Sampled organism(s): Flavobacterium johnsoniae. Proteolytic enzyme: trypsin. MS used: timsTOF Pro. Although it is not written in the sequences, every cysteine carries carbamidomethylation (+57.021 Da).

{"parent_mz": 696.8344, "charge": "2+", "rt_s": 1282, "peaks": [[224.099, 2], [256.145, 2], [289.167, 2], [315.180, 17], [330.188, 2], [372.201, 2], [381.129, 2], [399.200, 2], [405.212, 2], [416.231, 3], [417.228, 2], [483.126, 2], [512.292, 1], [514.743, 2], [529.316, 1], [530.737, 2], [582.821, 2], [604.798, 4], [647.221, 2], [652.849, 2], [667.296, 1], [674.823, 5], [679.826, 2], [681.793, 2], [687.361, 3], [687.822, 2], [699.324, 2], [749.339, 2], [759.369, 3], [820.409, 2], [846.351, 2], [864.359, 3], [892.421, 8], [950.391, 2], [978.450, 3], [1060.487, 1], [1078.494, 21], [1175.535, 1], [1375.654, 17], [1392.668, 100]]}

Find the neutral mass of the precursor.
Applying (m/z − 1.00728) × 2 yields 1391.654 Da.

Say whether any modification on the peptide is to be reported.
No, nothing to report.

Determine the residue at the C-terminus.
Lysine [K].

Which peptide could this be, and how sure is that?
WKTIDDETGEAK (prob. 0.99)

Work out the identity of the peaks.
prec at 1392.67, y10 at 1078.49, b2 at 315.18, b3 at 416.23, y8 at 864.36, b6 at 759.37, y7 at 749.34, b9-H2O++ at 514.74, b3-NH3 at 399.20, y10-H2O++ at 530.74, y8-H2O at 846.35, b4-NH3 at 512.29, y10-H2O at 1060.49, b10 at 1175.54, b4 at 529.32

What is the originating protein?
DUF2147 domain-containing protein (BKM63_14835, A0A1J7CQ59), residues 26 to 37 (shared; other genes: 1).